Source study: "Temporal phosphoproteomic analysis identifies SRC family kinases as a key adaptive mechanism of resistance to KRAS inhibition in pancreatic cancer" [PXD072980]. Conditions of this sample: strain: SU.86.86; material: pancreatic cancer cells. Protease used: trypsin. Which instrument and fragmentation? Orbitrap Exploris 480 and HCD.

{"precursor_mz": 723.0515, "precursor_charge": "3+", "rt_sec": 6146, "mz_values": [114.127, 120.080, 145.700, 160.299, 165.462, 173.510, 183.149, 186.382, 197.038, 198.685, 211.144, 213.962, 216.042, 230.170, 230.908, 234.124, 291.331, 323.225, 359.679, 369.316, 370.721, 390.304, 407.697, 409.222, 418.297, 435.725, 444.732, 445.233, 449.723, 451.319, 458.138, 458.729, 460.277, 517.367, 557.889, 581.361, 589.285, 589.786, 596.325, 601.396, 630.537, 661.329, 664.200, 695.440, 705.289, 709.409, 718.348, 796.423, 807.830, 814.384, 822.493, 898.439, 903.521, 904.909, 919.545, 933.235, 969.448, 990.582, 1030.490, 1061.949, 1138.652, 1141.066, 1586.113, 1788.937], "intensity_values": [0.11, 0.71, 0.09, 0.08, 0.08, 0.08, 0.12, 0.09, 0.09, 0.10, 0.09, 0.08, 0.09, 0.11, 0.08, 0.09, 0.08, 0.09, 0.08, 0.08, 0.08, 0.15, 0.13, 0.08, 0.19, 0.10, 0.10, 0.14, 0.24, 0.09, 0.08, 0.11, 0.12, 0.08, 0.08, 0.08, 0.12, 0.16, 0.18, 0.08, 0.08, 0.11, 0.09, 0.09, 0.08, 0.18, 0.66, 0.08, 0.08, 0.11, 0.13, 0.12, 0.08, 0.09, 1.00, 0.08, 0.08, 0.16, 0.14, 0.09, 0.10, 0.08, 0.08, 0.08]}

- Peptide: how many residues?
  It contains 16 residues.

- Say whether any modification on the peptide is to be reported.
  Yes. Present: a TMTpro tag on the N-terminus and phosphorylation on Y2.

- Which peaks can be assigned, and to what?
  imm. F (120.080), internal PI-CO (183.149), internal PI (211.144), imm. Y(ph) (216.042), a1 (390.304), b1 (418.297), y8²⁺ (460.277), y5 (596.325), b2 (661.329), y6 (709.409), b3 (718.348), y7 (822.493), b5-H2O (898.439), y8 (919.545), y9 (990.582), b6 (1030.490)

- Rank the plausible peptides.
  [TMTpro]-LY[Phospho]GPTNFAPIINHVAR - 99%